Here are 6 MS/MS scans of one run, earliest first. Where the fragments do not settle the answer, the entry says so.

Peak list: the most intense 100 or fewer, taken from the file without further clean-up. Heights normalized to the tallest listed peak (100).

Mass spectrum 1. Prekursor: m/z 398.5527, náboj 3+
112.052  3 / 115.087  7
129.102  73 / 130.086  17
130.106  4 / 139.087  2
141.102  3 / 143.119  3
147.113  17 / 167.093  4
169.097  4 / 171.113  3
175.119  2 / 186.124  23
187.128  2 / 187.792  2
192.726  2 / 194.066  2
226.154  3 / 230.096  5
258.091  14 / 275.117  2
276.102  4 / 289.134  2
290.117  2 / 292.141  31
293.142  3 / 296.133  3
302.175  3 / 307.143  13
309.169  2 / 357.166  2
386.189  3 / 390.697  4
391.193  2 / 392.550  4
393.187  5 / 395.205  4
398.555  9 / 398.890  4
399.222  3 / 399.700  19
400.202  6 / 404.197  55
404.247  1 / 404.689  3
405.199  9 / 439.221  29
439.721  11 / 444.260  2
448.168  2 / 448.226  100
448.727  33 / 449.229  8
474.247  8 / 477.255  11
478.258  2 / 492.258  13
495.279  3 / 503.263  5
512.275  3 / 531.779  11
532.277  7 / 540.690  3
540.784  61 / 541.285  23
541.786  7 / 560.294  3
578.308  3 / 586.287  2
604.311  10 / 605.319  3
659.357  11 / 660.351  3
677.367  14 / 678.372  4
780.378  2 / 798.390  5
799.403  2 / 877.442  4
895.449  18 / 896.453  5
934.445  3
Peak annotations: 448.226 (y7 2+); 129.102 (y1-H2O); 540.784 (y9 2+); 404.197 (y3); 448.727 (y7 2+ isotope); 292.141 (PH(+57.02) internal); 439.221 (y7-H2O 2+); 541.285 (y9 2+ isotope); 186.124 (GK internal); 895.449 (y7); 147.113 (y1); 130.086 (y1-NH3); 258.091 (PC(+57.02) internal); 492.258 (PH(+57.02)TV internal); 307.143 (y2); 531.779 (y9-H2O 2+); 439.721 (y7-H2O 2+ isotope); 477.255 (GKPH(+57.02) internal); 604.311 (y5); 405.199 (y3 isotope); 398.555 (parent 3+); 449.229 (y7 2+ 2nd isotope); 532.277 (y9-H2O 2+ isotope); 541.786 (y9 2+ 2nd isotope); 896.453 (y7 isotope); 503.263 (y4); 393.187 (PH(+57.02)T internal); 798.390 (y6); 230.096 (PC(+57.02)-CO internal); 392.550 (parent-H2O 3+); 398.890 (parent 3+ isotope); 877.442 (y7-H2O); 390.697 (y6-H2O 2+); 395.205 (H(+57.02)TV internal); 130.106 (y1-H2O isotope); 171.113 (b2); 141.102 (b3-H2O 2+); 293.142 (PH(+57.02) internal isotope); 512.275 (y8 2+); 226.154 (KP internal); 296.133 (H(+57.02)T internal); 605.319 (y5 isotope); 143.119 (a2); 399.222 (parent 3+ 2nd isotope); 289.134 (y2-H2O); 290.117 (y2-NH3); 478.258 (GKPH(+57.02) internal isotope); 780.378 (y6-H2O); 187.128 (GK internal isotope); 391.193 (y6-NH3 2+); 444.260 (b8 2+)
Candidate sequences:
* IGKPH(+57.02)TVPC(+57.02)K, 0.75

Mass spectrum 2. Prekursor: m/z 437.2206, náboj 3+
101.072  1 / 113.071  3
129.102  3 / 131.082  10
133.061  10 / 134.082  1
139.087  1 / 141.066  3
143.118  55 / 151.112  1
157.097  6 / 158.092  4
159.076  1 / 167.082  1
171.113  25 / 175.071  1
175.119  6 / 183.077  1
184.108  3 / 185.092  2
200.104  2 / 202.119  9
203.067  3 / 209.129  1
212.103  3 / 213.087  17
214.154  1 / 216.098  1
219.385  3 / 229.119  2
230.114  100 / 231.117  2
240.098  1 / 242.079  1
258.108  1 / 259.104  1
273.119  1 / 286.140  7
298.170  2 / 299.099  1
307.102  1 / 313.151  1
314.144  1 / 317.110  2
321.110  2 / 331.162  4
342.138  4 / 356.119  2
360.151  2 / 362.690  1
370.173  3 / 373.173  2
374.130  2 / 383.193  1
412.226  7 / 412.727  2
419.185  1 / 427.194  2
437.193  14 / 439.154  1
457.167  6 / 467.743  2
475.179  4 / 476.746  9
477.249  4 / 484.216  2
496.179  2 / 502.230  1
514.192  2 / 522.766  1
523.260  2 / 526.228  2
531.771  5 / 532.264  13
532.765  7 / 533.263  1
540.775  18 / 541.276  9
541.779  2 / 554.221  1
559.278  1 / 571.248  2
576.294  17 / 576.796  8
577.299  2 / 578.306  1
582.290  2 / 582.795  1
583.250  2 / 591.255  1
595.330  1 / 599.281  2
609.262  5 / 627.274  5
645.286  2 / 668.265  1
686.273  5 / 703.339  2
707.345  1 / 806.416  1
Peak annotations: 230.114 (b2); 540.775 (y8 2+); 576.294 (y9 2+); 532.264 (y8-NH3 2+); 131.082 (a1); 202.119 (a2); 541.276 (y8 2+ isotope); 476.746 (y7 2+); 576.796 (y9 2+ isotope); 412.226 (y6 2+); 532.765 (y8-NH3 2+ isotope); 175.119 (y1); 531.771 (y8-H2O 2+); 158.092 (y1-NH3); 477.249 (y7 2+ isotope); 212.103 (b2-H2O); 467.743 (y7-H2O 2+); 541.779 (y8 2+ 2nd isotope); 231.117 (b2 isotope); 298.170 (y4 2+); 229.119 (EV internal); 412.727 (y6 2+ isotope); 200.104 (AQ internal); 577.299 (y9 2+ 2nd isotope); 159.076 (b1); 101.072 (immonium Q); 362.690 (y5 2+); 707.345 (y5-NH3); 240.098 (QE-H2O internal); 533.263 (y8-NH3 2+ 2nd isotope); 806.416 (y6-NH3); 595.330 (y4); 258.108 (QE internal)
Candidate sequences:
* (+57.02)-TAQEVETYRR, 0.85
Chemical formula: C54H88N18O20
Explained intensity: 50%
Bonds covered: 7 of 9

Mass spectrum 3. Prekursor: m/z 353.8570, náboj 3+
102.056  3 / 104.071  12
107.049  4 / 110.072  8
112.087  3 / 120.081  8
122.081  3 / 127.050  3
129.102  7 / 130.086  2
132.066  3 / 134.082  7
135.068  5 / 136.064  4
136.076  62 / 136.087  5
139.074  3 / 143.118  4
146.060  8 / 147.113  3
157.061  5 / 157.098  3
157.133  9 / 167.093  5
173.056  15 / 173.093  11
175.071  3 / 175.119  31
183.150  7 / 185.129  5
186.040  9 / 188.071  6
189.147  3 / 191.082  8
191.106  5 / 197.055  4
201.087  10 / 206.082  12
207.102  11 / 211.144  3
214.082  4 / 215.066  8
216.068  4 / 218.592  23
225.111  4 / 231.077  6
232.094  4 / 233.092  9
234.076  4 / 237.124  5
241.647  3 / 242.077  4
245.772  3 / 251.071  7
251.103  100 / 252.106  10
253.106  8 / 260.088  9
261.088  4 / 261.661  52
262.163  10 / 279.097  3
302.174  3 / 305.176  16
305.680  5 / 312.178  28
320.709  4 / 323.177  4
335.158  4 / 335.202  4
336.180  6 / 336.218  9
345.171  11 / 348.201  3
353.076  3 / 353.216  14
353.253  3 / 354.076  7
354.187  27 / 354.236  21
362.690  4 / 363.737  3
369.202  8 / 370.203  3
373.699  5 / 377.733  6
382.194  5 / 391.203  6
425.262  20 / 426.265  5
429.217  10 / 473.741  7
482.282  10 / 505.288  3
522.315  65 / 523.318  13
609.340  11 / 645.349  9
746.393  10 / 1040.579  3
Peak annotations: 136.076 (immonium Y); 175.119 (y1); 429.217 (y6-H2O 2+); 482.282 (y3); 746.393 (y5); 157.133 (a2); 645.349 (y4); 369.202 (y2); 110.072 (immonium H); 473.741 (y7 2+); 373.699 (y5 2+); 185.129 (b2); 323.177 (y4 2+); 102.056 (immonium E); 112.087 (immonium R-NH3); 241.647 (y3 2+); 370.203 (y2 isotope)
Candidate sequences:
* LAETYLH(+57.02)R, 0.55

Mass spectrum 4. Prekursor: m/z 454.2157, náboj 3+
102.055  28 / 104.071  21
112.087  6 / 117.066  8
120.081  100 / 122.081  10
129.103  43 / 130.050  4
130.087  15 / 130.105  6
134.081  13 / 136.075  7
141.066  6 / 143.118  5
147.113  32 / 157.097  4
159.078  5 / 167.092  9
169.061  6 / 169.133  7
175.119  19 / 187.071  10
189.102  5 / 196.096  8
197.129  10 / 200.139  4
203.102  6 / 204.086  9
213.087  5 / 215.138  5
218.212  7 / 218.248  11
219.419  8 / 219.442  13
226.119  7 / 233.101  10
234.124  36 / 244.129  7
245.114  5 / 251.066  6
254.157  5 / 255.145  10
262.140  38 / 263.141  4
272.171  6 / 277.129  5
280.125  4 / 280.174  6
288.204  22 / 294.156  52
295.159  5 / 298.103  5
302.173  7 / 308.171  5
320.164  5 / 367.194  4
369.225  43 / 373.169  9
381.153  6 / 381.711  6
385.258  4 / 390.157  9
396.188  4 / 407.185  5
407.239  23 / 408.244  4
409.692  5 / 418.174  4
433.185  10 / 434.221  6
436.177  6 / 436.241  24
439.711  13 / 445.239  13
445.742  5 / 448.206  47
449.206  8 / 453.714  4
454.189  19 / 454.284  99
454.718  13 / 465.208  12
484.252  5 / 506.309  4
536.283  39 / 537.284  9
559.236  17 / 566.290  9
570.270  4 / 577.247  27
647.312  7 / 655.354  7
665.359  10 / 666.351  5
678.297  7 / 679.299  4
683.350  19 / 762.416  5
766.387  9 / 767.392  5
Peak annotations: 120.081 (immonium F); 294.156 (b2); 448.206 (y4); 129.103 (a1); 536.283 (b4); 262.140 (y2); 147.113 (y1); 102.055 (immonium E); 577.247 (y5); 407.239 (b3); 683.350 (b5); 559.236 (y5-H2O); 130.087 (y1-NH3); 187.071 (EG internal); 537.284 (b4 isotope); 373.169 (y3-H2O); 766.387 (b6-H2O); 196.096 (y3 2+); 449.206 (y4 isotope); 678.297 (y6); 655.354 (a5); 244.129 (y2-H2O); 130.105 (a1 isotope); 169.061 (EG-H2O internal); 295.159 (b2 isotope); 245.114 (y2-NH3); 767.392 (b6-H2O isotope); 159.078 (EG-CO internal); 679.299 (y6 isotope); 157.097 (b1); 280.125 (y5-H2O 2+); 263.141 (y2 isotope); 408.244 (b3 isotope)
Candidate sequences:
* (+57.02)-VHIEFTEGEDK, 0.60
* VH(+57.02)IEFTEGEDK, 0.25

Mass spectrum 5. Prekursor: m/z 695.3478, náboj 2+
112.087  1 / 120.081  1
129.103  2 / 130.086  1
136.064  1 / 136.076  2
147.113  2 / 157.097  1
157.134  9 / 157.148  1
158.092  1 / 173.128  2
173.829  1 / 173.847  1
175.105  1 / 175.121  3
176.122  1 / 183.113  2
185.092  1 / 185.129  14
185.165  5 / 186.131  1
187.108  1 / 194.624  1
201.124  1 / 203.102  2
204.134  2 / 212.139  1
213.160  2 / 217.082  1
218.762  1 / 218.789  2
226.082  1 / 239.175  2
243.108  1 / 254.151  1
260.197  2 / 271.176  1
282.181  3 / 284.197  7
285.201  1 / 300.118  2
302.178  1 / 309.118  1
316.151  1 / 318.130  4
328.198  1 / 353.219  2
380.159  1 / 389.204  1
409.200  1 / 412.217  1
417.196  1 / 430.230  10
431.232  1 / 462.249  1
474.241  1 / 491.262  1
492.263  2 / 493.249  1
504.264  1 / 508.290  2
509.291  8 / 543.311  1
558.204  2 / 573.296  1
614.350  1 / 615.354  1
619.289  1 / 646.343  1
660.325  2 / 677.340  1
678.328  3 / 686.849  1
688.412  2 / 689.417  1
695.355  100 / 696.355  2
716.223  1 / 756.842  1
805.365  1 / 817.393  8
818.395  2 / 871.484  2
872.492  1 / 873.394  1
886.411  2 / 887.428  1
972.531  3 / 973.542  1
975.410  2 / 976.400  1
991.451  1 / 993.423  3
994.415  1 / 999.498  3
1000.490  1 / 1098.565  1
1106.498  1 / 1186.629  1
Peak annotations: 185.129 (b2); 157.134 (a2); 284.197 (b3); 993.423 (y8); 129.103 (y1-H2O); 147.113 (y1); 975.410 (y8-H2O); 260.197 (y2); 1106.498 (y9); 130.086 (y1-NH3); 504.264 (y4); 417.196 (y7 2+); 186.131 (b2 isotope); 976.400 (y8-NH3); 619.289 (y5); 285.201 (b3 isotope)
Candidate sequences:
* AIVIC(+57.02)P(+15.99)TDEDLK, 0.55

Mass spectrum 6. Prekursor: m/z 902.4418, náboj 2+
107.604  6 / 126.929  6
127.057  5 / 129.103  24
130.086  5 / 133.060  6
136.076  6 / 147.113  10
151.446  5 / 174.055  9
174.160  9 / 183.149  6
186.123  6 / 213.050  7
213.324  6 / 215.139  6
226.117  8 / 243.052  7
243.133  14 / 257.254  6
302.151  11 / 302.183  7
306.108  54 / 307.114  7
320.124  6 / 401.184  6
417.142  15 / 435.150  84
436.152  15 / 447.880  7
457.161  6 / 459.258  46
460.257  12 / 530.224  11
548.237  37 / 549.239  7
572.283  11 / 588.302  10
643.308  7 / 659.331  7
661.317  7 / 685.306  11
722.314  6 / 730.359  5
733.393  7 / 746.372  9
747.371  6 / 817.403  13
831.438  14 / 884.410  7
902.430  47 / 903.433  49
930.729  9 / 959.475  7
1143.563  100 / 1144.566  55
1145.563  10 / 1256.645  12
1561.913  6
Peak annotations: 1143.563 (y12); 435.150 (b3); 1144.566 (y12 isotope); 306.108 (b2); 459.258 (y4); 548.237 (b4); 129.103 (y1-H2O); 436.152 (b3 isotope); 417.142 (b3-H2O); 243.133 (EL internal); 817.403 (y8); 1256.645 (y13); 460.257 (y4 isotope); 572.283 (y12 2+); 530.224 (b4-H2O); 147.113 (y1); 588.302 (y5); 1145.563 (y12 2nd isotope); 746.372 (y7); 226.117 (PQ internal); 643.308 (b5-H2O); 959.475 (y10); 549.239 (b4 isotope); 307.114 (b2 isotope); 659.331 (y6); 661.317 (b5); 747.371 (y7 isotope); 320.124 (W(+3.99)E internal); 215.139 (EL-CO internal); 130.086 (y1-NH3)
Candidate sequences:
* DW(+3.99)ELLPSAAASAEPQSK, 0.90
Chemical formula: C78H122N20O29
Explained intensity: 68%
Bonds covered: 11 of 16

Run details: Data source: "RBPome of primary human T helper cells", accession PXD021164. Source species: Homo sapiens. UV crosslinking, oligo-dT capture, RNase A elution, acetone precipitation, urea denaturation, reduction/alkylation, Lys-C/trypsin digestion, C18 StageTip; EASY-nLC 1000, 50 cm C18 column, 100-min gradient, Q Exactive HF-X, DDA top 12 HCD, positive mode. Sample conditions: material: induced regulatory CD4+ T cells; treatment: UV crosslinking; extract: oligo-dT RNA interactome capture eluate, RNase treated. Peptides were generated by digestion with trypsin. Fragmentation mode: HCD.